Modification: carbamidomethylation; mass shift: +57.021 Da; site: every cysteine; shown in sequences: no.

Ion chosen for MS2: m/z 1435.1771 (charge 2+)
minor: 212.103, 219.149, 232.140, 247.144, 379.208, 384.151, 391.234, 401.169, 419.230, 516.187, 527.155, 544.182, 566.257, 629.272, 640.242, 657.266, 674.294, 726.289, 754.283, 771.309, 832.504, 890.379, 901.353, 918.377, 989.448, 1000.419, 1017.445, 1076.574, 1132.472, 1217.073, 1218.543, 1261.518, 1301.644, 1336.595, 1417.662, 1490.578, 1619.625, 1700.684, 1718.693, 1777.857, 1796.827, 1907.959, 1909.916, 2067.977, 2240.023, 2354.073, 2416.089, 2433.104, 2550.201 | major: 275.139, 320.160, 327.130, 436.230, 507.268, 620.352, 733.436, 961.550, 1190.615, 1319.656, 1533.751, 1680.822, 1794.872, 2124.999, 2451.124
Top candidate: TAFVPNDGCLNFVDENDEVLLAGFGR
Estimated confidence: firm
Explained intensity: 84% | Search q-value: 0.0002 | Measured neutral mass: 2868.340 Da
Peak labels:
- y22, 2451.124
- b3, 320.160
- y5, 507.268
- y4, 436.230
- y14, 1533.751
- y7, 733.436
- y6, 620.352
- y15, 1680.822
- y12, 1319.656
- y19, 2124.999
- y9, 961.550
- y16, 1794.872
- y11, 1190.615
- int PND, 327.130
- y8, 832.504
- y22-18, 2433.104
- y2, 232.140
- int PNDGCL, 657.266
- a4, 391.234
- y10, 1076.574
- int PNDGC, 544.182
- y17, 1907.959
- b4, 419.230
- int FV-28, 219.149
- y20, 2240.023
- y23, 2550.201
- y18, 2067.977
- y3, 379.208
- y12-18, 1301.644
- y21, 2354.073
- int PNDG, 384.151
- int PN, 212.103
- int FV, 247.144
- b13-18, 1417.662
- b12, 1336.595

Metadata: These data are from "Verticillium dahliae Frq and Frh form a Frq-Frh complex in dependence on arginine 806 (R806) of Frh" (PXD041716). Sample source (organism): Verticillium dahliae JR2. The study tests whether the clock proteins Frq and Frh of the plant pathogenic fungus Verticillium dahliae form a complex, and whether this depends on arginine 806 of Frh. GFP pull-downs from strains expressing Frh-GFP or Frh(R806H)-GFP were compared with a wild-type control carrying free GFP, in three biological replicates. Proteolysis: trypsin. Spectrometer: Q Exactive HF. Peaks come from MaxQuant's processed lists, in which most multiply charged fragments are given as 1+.